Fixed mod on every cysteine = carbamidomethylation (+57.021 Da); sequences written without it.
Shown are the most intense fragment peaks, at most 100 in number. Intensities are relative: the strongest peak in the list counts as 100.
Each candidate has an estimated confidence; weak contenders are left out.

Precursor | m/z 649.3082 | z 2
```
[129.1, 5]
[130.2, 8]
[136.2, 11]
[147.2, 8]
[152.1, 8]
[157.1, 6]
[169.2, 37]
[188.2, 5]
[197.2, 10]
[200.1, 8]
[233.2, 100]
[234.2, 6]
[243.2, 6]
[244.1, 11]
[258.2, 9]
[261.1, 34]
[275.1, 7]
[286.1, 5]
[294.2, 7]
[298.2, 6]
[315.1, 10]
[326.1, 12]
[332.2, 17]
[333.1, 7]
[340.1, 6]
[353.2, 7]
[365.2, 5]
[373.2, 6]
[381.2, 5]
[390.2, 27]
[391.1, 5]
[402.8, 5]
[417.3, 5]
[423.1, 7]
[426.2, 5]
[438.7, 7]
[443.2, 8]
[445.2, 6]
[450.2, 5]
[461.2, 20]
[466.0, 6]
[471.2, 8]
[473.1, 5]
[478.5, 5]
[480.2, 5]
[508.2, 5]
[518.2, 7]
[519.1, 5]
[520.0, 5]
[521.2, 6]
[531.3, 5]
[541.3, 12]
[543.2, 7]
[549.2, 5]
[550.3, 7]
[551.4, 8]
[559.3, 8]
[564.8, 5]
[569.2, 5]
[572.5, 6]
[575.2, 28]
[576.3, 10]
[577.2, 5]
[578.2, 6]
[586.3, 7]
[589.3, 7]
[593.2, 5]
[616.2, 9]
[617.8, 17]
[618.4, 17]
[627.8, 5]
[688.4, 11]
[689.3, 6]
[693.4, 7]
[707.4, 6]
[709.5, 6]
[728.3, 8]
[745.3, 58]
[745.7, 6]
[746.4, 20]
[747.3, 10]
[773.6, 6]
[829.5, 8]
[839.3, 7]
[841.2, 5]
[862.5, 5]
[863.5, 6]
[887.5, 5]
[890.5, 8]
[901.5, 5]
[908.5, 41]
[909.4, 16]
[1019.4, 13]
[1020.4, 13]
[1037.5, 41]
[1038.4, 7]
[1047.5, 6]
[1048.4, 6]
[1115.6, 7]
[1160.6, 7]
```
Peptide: M[+15.9949]IEYGLNEGQK
Confidence: 0.99
Alternatives: nothing close
Modifications: oxidation on M1
Precursor error: -0.1 ppm
Bond coverage: 8 of 10
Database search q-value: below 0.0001
Order not fixed by the main ion series: M1-I2, G9-Q10
Peak labels:
- y1, 147.2
- y3, 332.2
- y4, 461.2
- y5, 575.2
- y6, 688.4
- y7, 745.3
- y8, 908.5
- y9, 1037.5
- b2, 261.1
- b3, 390.2
- y1-H2O, 129.1
- y1-NH3, 130.2
- y2-NH3, 258.2
- y3-NH3, 315.1
- y4-H2O, 443.2
- y7-NH3, 728.3
- y8-H2O, 890.5
- y9-H2O, 1019.4
- b2-H2O, 243.2
- b2-NH3, 244.1
- a2, 233.2
- immonium Y, 136.2
- b3 isotope, 391.1
- y5 isotope, 576.3
- y6 isotope, 689.3
- y8 isotope, 909.4
- y9 isotope, 1038.4

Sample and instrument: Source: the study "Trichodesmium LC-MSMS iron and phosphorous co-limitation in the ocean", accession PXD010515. This one is from Trichodesmium erythraeum IMS101. Recorded for this sample: strain: IMS101. Proteins were proteolysed with trypsin. The instrument used was Orbitrap Fusion. Fragments were measured at unit resolution, so match them within 0.5 m/z.